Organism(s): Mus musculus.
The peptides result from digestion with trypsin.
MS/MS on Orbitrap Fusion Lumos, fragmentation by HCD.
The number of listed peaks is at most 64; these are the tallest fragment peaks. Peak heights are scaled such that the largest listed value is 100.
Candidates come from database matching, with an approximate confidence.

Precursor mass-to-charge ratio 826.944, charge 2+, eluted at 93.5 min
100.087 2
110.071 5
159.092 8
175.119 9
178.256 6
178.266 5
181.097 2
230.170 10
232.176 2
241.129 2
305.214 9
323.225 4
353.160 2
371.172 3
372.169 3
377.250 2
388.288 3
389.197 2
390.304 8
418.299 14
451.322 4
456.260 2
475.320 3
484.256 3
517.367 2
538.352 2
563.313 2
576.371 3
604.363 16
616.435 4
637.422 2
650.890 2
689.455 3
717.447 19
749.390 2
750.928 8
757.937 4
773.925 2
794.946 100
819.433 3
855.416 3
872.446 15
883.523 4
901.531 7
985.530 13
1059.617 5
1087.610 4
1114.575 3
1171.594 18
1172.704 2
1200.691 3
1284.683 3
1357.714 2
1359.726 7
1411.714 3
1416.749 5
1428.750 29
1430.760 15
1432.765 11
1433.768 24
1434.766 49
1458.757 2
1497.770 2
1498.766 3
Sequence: (tmtpro)-LGELPSWIM(ox)MR [50%] / (tmtpro)-LGELPSWIMM(ox)R [45%]
Taxon: Mus musculus; Neutral mass: 1651.873 Da
Peak identities, assuming the first:
| m/z | ion |
|---|---|
| 175.119 | y1+ |
| 418.299 | b1+ |
| 475.320 | b2+ |
| 604.363 | b3+ |
| 717.447 | b4+ |
| 901.531 | b6+ |
| 1087.610 | b7+ |
| 1200.691 | b8+ |
| 389.197 | y3-CH4SO+ |
| 872.446 | y7-CH4SO+ |
| 985.530 | y8-CH4SO+ |
| 1114.575 | y9-CH4SO+ |
| 1171.594 | y10-CH4SO+ |
| 883.523 | b6-H2O+ |
| 390.304 | a1+ |
| 576.371 | a3+ |
| 689.455 | a4+ |
| 1059.617 | a7+ |
| 1172.704 | a8+ |
| 794.946 | p-CH4SO++ |
| 159.092 | immonium W |
| 305.214 | whole tag |